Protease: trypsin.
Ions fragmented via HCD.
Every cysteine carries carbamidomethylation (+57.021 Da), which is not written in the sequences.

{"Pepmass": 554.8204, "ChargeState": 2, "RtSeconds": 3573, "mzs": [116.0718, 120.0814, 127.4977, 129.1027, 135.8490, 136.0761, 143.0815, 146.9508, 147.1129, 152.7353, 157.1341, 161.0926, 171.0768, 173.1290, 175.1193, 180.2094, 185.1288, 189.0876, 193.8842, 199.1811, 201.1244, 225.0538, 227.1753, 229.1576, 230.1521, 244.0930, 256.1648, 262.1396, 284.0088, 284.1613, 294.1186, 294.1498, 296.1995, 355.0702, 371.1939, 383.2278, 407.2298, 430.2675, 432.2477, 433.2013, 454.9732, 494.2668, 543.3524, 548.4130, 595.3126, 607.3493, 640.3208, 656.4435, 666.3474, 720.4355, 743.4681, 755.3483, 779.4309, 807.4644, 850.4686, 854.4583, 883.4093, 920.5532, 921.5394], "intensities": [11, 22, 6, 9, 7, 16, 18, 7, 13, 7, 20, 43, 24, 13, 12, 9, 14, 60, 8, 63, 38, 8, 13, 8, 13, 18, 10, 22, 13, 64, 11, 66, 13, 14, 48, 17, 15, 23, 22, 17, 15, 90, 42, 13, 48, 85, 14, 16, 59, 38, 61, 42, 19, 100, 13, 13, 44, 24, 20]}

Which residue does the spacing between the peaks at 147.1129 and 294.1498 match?
The separation is 147.0369, consistent with methionine (M) with oxidation at residue mass 147.0354.

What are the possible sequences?
STLSLISIM(+15.99)K [near certain]

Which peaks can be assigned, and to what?
147.1129 is y_1 +K; 294.1498 is y_2 +M(+15.99); 407.2298 is y_3 +I; 494.2668 is y_4 +S; 607.3493 is y_5 +I; 720.4355 is y_6 +L; 807.4644 is y_7 +S; 920.5532 is y_8 +L; 189.0876 is b_2 +ST; 129.1027 is y_1-H2O; 230.1521 is y_2-CH4SO; 430.2675 is y_4-CH4SO; 543.3524 is y_5-CH4SO; 743.4681 is y_7-CH4SO; 171.0768 is b_2-H2O; 284.1613 is b_3-H2O; 371.1939 is b_4-H2O; 161.0926 is a_2; 173.1290 is internal LS-CO; 199.1811 is internal LI-CO; 201.1244 is internal LS; 227.1753 is internal LI

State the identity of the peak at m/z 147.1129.
You are looking at y_1 at m/z 147.1129, which corresponds to the last residue (K), charge 1+.

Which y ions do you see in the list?
y1, y2, y3, y4, y5, y6, y7 and y8.

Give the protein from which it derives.
Probable tRNA (uracil-O(2)-)-methyltransferase (TRMT44, Q8IYL2), residues 292 to 301.